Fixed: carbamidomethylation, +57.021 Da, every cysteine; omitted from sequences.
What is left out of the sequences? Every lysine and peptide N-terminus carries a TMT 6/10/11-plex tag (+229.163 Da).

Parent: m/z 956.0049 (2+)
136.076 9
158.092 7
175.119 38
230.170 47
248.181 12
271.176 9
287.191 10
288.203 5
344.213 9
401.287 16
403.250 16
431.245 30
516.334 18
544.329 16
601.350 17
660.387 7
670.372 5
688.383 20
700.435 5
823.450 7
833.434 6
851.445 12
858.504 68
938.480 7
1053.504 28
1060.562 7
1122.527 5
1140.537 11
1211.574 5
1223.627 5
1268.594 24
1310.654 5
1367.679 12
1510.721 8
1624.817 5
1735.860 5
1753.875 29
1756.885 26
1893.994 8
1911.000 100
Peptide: GGSLGSYSDSAGIEIIR
Confidence in the match: very strong, 99%
Mods: only the fixed ones
Calculated mass: 1909.9948 Da
Error: +0.2 ppm
Explained intensity: 88%
Cleavages seen: 15 of 16
Observed mass: 1909.995 Da
Stretches of unproven order: I13-E14
Identified fragments: [(136.076, "imm. Y"), (158.092, "y1-17"), (175.119, "y1"), (230.170, "intact tag"), (271.176, "y2-17"), (287.191, "b1"), (288.203, "y2"), (344.213, "b2"), (401.287, "y3"), (403.250, "a3"), (431.245, "b3"), (516.334, "a4"), (544.329, "b4"), (601.350, "b5"), (660.387, "a6"), (670.372, "b6-18"), (688.383, "b6"), (700.435, "y6"), (823.450, "a7"), (833.434, "b7-18"), (851.445, "b7"), (858.504, "y8"), (938.480, "b8"), (1053.504, "b9"), (1060.562, "y10"), (1122.527, "b10-18"), (1140.537, "b10"), (1211.574, "b11"), (1223.627, "y11"), (1268.594, "b12"), (1310.654, "y12"), (1367.679, "y13"), (1510.721, "b14"), (1624.817, "y16"), (1911.000, "precursor")]

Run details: Recorded for this sample: organism: Eulimnogammarus cyaneus; material: whole body; mixed conditions: heat shock (24.6 °C, 24 h), control 6 °C before and after exposition, pooled reference. For digestion, trypsin was used. Note that the instrument was Q Exactive. The peak lists were processed by MaxQuant, which moves fragments of known charge to their 1+ m/z.